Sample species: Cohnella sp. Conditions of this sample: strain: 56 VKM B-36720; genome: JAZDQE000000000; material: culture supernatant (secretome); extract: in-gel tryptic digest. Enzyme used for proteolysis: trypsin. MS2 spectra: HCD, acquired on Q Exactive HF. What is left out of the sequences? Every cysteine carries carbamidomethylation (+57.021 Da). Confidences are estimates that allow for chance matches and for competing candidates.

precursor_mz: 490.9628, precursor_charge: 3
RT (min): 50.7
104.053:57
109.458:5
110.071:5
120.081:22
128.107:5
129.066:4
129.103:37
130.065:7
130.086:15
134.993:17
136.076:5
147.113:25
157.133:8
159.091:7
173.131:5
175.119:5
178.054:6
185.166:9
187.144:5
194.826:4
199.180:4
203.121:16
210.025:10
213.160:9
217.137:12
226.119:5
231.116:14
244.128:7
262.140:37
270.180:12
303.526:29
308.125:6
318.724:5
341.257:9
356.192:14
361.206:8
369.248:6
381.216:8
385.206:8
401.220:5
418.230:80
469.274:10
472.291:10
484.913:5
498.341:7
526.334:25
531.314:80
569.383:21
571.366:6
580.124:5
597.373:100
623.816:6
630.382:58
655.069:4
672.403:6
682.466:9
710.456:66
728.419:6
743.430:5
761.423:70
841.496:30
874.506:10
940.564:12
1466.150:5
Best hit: KIVGGAAIMVLGVDK [0.99]
Modified residues: none; Molecular formula: C66H119N17O18S; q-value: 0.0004; Measured neutral mass: 1469.867 Da; Stretches of unproven order: K1-V3, G4-A6
Ions assigned:
y1: 147.113
y2: 262.140
y3: 361.206
y4: 418.230
y5: 531.314
y6: 630.382
y7: 761.423
y7(2+): 381.216
y8: 874.506
b3: 341.257
b6: 526.334
b7: 597.373
b8: 710.456
b9: 841.496
b10: 940.564
y1-H2O: 129.103
y1-NH3: 130.086
y2-H2O: 244.128
a6: 498.341
a8: 682.466
GA internal: 129.066
IV-CO internal: 185.166
MV-CO internal: 203.121
IV internal: 213.160
MV internal: 231.116
IVG internal: 270.180
VLGV internal: 369.248
LGVD internal: 385.206
MVLG internal: 401.220
immonium M: 104.053